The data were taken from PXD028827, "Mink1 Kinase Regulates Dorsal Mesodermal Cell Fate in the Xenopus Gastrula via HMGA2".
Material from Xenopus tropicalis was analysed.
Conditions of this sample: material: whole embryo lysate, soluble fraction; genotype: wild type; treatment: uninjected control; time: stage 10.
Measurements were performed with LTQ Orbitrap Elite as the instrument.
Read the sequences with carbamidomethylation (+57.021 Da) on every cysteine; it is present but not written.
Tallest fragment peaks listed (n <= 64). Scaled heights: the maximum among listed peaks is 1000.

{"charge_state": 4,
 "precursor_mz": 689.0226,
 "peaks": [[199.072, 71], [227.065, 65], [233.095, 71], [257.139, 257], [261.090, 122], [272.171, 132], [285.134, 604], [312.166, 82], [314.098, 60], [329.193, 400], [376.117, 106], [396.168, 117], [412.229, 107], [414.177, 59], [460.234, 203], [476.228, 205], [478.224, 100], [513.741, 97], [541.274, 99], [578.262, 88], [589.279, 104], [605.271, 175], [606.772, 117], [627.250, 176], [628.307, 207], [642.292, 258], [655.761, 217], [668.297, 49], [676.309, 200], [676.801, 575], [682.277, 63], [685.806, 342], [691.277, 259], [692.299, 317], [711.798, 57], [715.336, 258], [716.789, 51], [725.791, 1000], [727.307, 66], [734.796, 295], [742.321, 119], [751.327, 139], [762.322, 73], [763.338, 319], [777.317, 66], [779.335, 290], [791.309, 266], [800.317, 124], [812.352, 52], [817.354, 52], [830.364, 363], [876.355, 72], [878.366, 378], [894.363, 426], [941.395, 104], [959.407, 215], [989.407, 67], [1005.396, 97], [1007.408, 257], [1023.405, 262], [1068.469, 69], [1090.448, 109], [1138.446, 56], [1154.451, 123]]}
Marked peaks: {"272.171": "y2", "329.193": "y3", "476.228": "y4", "605.271": "y5", "692.299": "y6", "779.335": "y7", "894.363": "y8", "1023.405": "y9", "1154.451": "y10", "285.134": "b2", "414.177": "b3", "627.250": "b11^2", "655.761": "b12^2", "691.277": "b13^2", "734.796": "b14^2", "800.317": "b15^2", "312.166": "y3-NH3", "412.229": "y4-CH4SO", "541.274": "y5-CH4SO", "628.307": "y6-CH4SO", "715.336": "y7-CH4SO", "830.364": "y8-CH4SO", "876.355": "y8-H2O", "959.407": "y9-CH4SO", "1005.396": "y9-H2O", "1090.448": "y10-CH4SO", "396.168": "b3-H2O", "478.224": "b9-H3PO4^2", "513.741": "b10-H3PO4^2", "578.262": "b11-H3PO4^2", "606.772": "b12-H3PO4^2", "642.292": "b13-H3PO4^2", "682.277": "b13-H2O^2", "685.806": "b14-H3PO4^2", "725.791": "b14-H2O^2", "751.327": "b15-H3PO4^2", "791.309": "b15-H2O^2", "257.139": "a2", "233.095": "int(ME-CO)", "261.090": "int(ME)", "376.117": "int(MED)"}
Peptide: HFES[Phospho]TGRASAEGASMMEDSSEM[Oxidation]GPR
Confidence: 0.60
Next best: HFESTGRAS[Phospho]AEGASMMEDSSEM[Oxidation]GPR, probability 0.25; HFEST[Phospho]GRASAEGASMMEDSSEM[Oxidation]GPR, probability 0.10
The fragments leave the site open.